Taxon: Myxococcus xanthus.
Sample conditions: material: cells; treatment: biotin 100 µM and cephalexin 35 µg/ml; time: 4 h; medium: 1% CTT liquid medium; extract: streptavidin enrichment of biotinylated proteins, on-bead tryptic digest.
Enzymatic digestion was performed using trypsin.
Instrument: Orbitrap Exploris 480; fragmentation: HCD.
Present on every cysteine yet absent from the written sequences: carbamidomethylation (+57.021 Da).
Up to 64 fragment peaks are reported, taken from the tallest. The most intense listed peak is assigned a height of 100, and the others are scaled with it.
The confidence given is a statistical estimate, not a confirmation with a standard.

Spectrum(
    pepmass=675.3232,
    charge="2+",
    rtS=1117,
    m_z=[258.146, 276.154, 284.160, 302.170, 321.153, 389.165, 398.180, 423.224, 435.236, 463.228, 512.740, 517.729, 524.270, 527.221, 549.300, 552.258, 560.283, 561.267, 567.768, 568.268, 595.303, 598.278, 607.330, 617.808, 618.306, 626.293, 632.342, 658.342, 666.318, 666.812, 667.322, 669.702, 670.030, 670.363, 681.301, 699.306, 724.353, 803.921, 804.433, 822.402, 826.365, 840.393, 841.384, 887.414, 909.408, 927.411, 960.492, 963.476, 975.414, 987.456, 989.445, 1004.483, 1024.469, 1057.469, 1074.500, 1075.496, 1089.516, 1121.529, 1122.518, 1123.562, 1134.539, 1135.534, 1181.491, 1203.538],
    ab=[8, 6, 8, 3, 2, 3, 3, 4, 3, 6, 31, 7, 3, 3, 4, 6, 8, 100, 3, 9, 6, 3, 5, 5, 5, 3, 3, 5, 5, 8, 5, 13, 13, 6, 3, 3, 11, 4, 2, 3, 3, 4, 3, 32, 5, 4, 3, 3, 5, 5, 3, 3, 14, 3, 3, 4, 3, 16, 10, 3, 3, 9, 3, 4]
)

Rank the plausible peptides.
DLPHYEATFEK
How sure: 99%

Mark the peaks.
276.154 = y2; 423.224 = y3; 524.270 = y4; 595.303 = y5; 724.353 = y6; 887.414 = y7; 1024.469 = y8; 512.740 = y8^2; 1121.529 = y9; 561.267 = y9^2; 617.808 = y10^2; 463.228 = b4; 626.293 = b5; 826.365 = b7; 927.411 = b8; 1074.500 = b9; 1203.538 = b10; 258.146 = y2-18; 552.258 = y9-18^2; 909.408 = b8-18; 435.236 = a4; 666.318 = precursor-18^2; 666.812 = precursor-17^2; 398.180 = internal-PHY; 527.221 = internal-PHYE; 699.306 = internal-PHYEAT; 618.306 = y10^2 iso1

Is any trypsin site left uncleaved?
No missed sites.

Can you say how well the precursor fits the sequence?
The computed m/z is 675.3222; the error is therefore +1.4 ppm.

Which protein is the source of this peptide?
UDP-N-acetylmuramate:L-alanyl-gamma-D-glutamyl-meso-diaminopimelate ligase (mpl, A0A7Y4IQE9), residues 214 to 224 (not unique: other genes encoding it, 1).

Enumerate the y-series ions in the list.
y2, y3, y4, y5, y6, y7, y8, y9 and y10.